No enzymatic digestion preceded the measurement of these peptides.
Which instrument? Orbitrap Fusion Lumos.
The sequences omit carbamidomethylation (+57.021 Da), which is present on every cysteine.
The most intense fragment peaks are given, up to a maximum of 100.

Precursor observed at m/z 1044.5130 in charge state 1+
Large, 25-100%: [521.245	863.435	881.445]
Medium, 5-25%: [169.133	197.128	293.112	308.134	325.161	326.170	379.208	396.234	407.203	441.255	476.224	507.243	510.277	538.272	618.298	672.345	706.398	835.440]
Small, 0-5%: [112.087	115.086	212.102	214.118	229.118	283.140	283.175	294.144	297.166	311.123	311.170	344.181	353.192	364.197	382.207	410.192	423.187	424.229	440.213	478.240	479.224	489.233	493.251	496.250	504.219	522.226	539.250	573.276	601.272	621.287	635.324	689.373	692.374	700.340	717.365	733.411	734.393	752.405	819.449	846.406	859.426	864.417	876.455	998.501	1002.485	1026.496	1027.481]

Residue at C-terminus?
That is tyrosine (Y).

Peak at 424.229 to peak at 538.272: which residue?
The step is 114.043; asparagine (N) has residue mass 114.043 and matches it.

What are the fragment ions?
y(2) +EY at 311.123, y(3) +V at 410.192, y(4) +P at 507.243, y(5) +N at 621.287, y(7) +RV at 876.455, b(3) +[Gln->pyro-Glu]-QGR at 325.161, b(4) +V at 424.229, b(5) +N at 538.272, b(6) +P at 635.324, b(7) +V at 734.393, b(8) +E at 863.435, y(2)-18 at 293.112, y(4)-18 at 489.233, y(7)-17 at 859.426, b(4)-17 at 407.203, b(5)-17 at 521.245, b(6)-17 at 618.298, b(7)-17 at 717.365, b(8)-17 at 846.406, a(3) at 297.166, a(4) at 396.234, a(5) at 510.277, a(7) at 706.398, a(8) at 835.440, precursor-18 at 1026.496, precursor-17 at 1027.481, internal-VNP at 311.170, internal-PVE at 326.170, internal-NPVE at 440.213, imm(R-17) at 112.087

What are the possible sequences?
[Gln->pyro-Glu]-QGRVNPVEY - 99%

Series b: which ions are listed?
b3, b4, b5, b6, b7 and b8.

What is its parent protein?
Sphingomyelin phosphodiesterase 4 (SMPD4, Q9NXE4, Homo sapiens), residues 111 to 119.

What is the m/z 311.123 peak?
m/z: 311.123 | Ion: y(2) | Description: the last 2 residues (EY), charge 1+

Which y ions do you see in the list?
y2, y3, y4, y5 and y7.